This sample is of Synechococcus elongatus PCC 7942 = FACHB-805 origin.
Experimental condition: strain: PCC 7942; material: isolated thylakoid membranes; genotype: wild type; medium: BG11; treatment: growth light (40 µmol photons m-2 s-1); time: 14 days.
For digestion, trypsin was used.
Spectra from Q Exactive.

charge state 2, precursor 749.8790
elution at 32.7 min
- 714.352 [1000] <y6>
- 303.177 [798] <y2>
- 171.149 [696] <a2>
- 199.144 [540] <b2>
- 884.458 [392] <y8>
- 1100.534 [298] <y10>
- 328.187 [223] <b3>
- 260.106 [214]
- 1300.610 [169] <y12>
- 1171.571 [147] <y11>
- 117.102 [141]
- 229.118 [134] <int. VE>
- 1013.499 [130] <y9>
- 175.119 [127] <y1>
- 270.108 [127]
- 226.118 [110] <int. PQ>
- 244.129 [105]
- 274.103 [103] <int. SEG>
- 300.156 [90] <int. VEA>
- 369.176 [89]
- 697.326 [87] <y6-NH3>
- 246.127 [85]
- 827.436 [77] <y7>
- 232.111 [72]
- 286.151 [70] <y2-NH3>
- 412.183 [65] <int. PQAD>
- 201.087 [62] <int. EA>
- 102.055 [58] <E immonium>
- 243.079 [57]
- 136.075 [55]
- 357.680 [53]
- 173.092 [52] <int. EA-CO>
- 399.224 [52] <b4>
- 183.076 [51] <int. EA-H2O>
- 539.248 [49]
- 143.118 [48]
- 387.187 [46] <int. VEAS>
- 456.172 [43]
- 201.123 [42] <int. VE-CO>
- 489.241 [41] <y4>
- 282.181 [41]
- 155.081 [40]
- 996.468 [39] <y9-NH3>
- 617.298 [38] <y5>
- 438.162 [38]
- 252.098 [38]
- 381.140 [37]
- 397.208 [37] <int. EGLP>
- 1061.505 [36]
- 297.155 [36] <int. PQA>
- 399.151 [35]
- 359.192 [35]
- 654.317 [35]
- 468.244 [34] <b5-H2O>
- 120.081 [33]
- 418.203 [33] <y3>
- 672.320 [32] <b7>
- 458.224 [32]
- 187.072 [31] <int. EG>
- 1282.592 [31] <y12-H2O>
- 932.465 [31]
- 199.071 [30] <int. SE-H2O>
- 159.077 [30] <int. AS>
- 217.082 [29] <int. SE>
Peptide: VVEASEGLPQADQR 99%
Formula: C62H103N19O24; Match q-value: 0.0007; Observed mass: 1497.743 Da; Stretches of unproven order: none